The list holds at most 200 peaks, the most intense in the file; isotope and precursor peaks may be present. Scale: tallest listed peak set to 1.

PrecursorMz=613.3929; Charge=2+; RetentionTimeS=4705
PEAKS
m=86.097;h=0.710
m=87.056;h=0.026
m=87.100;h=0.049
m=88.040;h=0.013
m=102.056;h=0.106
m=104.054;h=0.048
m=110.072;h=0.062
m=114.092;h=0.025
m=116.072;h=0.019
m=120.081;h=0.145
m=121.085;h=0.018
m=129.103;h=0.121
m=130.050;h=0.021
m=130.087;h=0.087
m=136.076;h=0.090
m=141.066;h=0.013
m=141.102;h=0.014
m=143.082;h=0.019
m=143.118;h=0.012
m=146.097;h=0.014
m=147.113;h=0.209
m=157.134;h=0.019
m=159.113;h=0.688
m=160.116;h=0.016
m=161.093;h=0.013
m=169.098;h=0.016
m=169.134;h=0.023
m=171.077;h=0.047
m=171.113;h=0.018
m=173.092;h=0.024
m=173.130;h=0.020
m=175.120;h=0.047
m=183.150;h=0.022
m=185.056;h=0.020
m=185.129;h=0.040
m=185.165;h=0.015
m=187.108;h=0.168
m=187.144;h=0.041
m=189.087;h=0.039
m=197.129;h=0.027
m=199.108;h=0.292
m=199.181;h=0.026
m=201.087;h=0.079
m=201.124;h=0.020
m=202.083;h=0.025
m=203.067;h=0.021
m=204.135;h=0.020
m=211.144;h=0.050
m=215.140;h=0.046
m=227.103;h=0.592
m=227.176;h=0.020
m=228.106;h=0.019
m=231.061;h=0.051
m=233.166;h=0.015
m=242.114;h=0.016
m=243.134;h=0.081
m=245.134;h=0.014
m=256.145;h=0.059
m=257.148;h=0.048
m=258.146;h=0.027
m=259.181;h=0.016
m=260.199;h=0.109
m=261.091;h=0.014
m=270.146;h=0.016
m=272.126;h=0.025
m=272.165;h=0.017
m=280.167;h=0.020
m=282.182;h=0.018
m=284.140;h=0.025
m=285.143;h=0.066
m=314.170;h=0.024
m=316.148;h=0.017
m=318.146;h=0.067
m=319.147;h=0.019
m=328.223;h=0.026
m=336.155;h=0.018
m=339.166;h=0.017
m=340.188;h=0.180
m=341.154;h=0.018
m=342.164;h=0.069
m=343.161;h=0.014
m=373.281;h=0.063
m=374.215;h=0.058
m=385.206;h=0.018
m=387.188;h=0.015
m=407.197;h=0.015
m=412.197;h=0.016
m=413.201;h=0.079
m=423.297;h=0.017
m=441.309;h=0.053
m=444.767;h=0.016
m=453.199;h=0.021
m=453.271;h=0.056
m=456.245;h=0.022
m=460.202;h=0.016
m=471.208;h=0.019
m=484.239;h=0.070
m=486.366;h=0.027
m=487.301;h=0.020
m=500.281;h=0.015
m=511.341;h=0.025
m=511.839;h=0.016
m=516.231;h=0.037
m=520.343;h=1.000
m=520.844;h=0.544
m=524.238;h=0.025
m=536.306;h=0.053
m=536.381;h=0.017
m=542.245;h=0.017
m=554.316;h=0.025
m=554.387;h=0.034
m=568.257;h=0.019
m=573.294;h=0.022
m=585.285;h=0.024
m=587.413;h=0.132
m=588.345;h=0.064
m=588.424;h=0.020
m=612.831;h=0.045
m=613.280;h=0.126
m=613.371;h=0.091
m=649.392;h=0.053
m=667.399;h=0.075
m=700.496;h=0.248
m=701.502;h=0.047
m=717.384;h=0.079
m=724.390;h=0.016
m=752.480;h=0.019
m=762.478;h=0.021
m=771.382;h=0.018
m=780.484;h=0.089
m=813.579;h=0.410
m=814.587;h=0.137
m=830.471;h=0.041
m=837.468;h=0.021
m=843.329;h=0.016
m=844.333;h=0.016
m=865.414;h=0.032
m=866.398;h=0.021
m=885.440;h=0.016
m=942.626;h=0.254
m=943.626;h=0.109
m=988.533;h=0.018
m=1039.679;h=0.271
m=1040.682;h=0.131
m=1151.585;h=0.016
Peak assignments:
| m/z | ion |
|---|---|
| 147.113 | y(1)+ |
| 260.199 | y(2)+ |
| 373.281 | y(3)+ |
| 486.366 | y(4)+ |
| 587.413 | y(5)+ |
| 700.496 | y(6)+ |
| 813.579 | y(7)+ |
| 942.626 | y(8)+ |
| 1039.679 | y(9)+ |
| 520.343 | y(9)++ |
| 187.108 | b(2)+ |
| 413.201 | b(4)+ |
| 129.103 | y(1)-H2O+ |
| 130.087 | y(1)-NH3+ |
| 511.341 | y(9)-H2O++ |
| 169.098 | b(2)-H2O+ |
| 159.113 | a(2)+ |
| 385.206 | a(4)+ |
| 169.134 | int(VP-CO) |
| 187.144 | int(LT-CO) |
| 197.129 | int(VP) |
| 199.108 | int(PE-CO) |
| 199.181 | int(IL-CO) |
| 215.140 | int(LT) |
| 227.103 | int(PE) |
| 227.176 | int(IL) |
| 243.134 | int(EI) |
| 328.223 | int(ILT) |
| 340.188 | int(PEI) |
| 441.309 | int(ILTI) |
| 453.271 | int(PEIL) |
| 554.316 | int(PEILT) |
| 667.399 | int(PEILTI) |
| 86.097 | L/I immonium |
| 102.056 | E immonium |
| 87.100 | L/I immonium iso1 |
| 160.116 | a(2)+ iso1 |
| 228.106 | int(PE) iso1 |
| 511.839 | y(9)-H2O++ iso1 |
| 520.844 | y(9)++ iso1 |
| 588.424 | y(5)+ iso1 |
| 701.502 | y(6)+ iso1 |
| 814.587 | y(7)+ iso1 |
| 943.626 | y(8)+ iso1 |
| 1040.682 | y(9)+ iso1 |
Candidate: SVPEILTILLK, 0.99
Elemental formula: C58H104N12O16
Calculated monoisotopic mass: 1224.7693 Da
Error: +1.6 ppm
Share of listed intensity explained: 70%
Cleavages seen: 9 of 10
Protein match: Type VI secretion system tip protein VgrG (tssI, A0A6L9JL59)
Observed mass: 1224.771 Da
Order taken from the database: S1-V2

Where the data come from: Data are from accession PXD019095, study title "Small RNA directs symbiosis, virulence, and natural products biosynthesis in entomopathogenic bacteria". Species of origin: Photorhabdus laumondii. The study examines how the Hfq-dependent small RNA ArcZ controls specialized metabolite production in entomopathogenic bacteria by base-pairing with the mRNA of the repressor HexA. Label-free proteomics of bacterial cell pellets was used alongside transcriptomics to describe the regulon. The digestion used trypsin. The peptides were measured on Q Exactive.